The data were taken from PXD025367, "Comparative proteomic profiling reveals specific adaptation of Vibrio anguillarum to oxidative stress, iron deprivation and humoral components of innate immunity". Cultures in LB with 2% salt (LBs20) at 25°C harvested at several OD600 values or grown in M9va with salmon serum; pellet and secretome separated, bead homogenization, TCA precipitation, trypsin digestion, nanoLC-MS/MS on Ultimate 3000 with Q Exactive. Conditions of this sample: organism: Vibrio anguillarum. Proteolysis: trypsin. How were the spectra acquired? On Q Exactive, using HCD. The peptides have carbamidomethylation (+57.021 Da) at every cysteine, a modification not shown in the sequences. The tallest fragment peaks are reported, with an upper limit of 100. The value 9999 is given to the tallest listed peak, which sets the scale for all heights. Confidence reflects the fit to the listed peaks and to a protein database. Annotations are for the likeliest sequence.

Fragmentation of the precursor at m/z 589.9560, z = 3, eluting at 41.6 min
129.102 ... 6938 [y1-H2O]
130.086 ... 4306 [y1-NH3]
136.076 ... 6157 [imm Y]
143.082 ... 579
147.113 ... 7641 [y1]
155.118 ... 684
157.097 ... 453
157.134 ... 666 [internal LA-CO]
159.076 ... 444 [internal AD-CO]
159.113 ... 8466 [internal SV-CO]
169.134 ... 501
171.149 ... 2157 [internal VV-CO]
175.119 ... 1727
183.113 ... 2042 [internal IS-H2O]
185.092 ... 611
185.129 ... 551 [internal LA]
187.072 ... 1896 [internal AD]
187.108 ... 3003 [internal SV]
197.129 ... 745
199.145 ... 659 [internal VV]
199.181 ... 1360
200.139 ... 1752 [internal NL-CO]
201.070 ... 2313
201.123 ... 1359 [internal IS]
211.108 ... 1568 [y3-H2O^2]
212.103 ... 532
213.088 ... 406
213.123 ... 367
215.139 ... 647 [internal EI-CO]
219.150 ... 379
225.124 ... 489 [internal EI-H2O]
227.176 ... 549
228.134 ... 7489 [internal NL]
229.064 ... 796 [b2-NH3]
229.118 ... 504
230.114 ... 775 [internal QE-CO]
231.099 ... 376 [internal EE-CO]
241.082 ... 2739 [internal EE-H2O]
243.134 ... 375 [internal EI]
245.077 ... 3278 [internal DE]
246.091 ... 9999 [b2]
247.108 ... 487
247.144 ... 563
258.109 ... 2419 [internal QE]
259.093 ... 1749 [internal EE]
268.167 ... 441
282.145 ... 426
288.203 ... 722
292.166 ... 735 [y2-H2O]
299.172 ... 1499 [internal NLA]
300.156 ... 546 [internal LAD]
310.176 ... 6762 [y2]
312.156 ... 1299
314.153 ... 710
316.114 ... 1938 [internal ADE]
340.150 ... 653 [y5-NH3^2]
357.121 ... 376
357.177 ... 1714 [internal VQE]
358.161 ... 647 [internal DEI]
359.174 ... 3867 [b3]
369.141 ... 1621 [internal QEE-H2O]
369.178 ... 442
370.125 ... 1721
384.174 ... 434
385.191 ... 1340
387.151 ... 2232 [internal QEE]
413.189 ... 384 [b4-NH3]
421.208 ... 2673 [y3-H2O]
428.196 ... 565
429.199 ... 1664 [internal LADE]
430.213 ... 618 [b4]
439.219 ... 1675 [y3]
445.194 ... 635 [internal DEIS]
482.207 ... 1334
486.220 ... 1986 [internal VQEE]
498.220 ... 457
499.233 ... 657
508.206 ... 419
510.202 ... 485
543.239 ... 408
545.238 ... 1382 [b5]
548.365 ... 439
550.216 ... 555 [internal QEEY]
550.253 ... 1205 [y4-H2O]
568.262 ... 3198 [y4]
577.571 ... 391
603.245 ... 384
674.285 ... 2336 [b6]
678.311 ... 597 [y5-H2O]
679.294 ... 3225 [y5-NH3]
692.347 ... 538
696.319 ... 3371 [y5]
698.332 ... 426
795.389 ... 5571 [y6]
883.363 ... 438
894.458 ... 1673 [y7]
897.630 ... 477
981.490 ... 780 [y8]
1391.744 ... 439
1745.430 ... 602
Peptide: MNLADEISVVQEEYK
Estimated confidence: 0.99
Modifications: none; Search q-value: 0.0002; Neutral mass: 1766.846 Da